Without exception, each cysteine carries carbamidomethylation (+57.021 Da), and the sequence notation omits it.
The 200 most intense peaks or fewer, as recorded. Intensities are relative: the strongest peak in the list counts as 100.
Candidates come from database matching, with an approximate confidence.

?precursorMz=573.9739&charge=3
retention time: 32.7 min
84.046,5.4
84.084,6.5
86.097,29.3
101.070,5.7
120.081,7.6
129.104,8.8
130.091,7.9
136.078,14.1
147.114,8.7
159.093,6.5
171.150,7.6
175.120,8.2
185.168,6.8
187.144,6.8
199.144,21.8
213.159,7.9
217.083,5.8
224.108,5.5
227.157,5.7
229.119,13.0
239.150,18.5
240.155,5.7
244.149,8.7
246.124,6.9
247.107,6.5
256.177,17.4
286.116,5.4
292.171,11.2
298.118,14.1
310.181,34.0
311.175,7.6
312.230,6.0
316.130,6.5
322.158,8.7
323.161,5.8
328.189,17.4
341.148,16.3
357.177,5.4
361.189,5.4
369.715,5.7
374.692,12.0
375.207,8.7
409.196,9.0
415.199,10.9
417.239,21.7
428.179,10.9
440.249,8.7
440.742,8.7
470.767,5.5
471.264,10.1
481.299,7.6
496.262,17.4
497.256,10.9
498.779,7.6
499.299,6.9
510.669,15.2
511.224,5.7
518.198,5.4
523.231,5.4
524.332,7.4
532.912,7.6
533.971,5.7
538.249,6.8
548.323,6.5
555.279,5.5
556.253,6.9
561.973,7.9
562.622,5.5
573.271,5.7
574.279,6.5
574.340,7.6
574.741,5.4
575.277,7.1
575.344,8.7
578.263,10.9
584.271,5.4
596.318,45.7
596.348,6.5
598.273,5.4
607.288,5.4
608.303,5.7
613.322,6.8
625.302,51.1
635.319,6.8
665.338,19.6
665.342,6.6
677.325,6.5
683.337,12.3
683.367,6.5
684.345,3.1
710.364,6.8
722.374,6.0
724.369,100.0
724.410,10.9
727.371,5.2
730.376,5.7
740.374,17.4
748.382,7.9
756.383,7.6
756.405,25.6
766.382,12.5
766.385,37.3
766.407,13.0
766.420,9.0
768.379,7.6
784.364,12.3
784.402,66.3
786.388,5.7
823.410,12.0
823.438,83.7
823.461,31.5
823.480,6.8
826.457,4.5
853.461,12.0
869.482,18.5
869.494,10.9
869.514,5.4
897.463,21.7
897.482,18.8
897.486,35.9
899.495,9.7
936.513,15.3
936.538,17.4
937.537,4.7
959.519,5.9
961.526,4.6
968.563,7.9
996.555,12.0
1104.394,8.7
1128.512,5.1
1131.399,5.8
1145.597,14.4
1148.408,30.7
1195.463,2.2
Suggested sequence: VRPAGDSTLVVEWYK - 0.99
Modified residues: none; Elemental formula: C79H122N20O23; Precursor error: +0.4 ppm; Share of listed intensity explained: 52%; Cleavages seen: 11 of 14; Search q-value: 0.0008; Neutral mass: 1718.900 Da
Ion assignments:
m/z 724.369: y(5)
m/z 823.438: y(6)
m/z 784.402: b(8)
m/z 625.302: y(4)
m/z 596.318: b(6)
m/z 766.385: b(8)-H2O
m/z 310.181: y(2)
m/z 86.097: imm(L/I)
m/z 756.405: a(8)
m/z 199.144: internal VV
m/z 665.338: b(7)-H2O
m/z 897.482: b(9)
m/z 239.150: b(2)-NH3
m/z 869.482: a(9)
m/z 256.177: b(2)
m/z 328.189: internal VVE
m/z 496.262: y(3)
m/z 341.148: internal PAGD
m/z 936.513: y(7)
m/z 136.078: imm(Y)
m/z 298.118: internal EW-H2O
m/z 229.119: internal VE
m/z 683.337: b(7)
m/z 996.555: b(10)
m/z 415.199: internal VEW
m/z 428.179: internal PAGDS
m/z 578.263: internal VEWY
m/z 129.104: y(1)-H2O
m/z 147.114: y(1)
m/z 213.159: internal LV
m/z 968.563: a(10)
m/z 171.150: internal VV-CO
m/z 120.081: b(2)-NH3^2
m/z 481.299: b(5)
m/z 498.779: b(10)^2
m/z 159.093: imm(W)
m/z 316.130: internal EW
m/z 548.323: b(11)^2
m/z 312.230: internal LVV
m/z 240.155: b(2)-NH3 M+1
m/z 84.046: imm(E-H2O)
m/z 607.288: y(4)-H2O
m/z 684.345: b(7) M+1

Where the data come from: The biological material was derived from Schistosoma haematobium. Sample conditions: run type: fraction series; strain: Egyptian strain; extract: OFFGEL fraction, trypsin digest; fraction: 11. The protease here was trypsin. Instrument: TripleTOF 5600.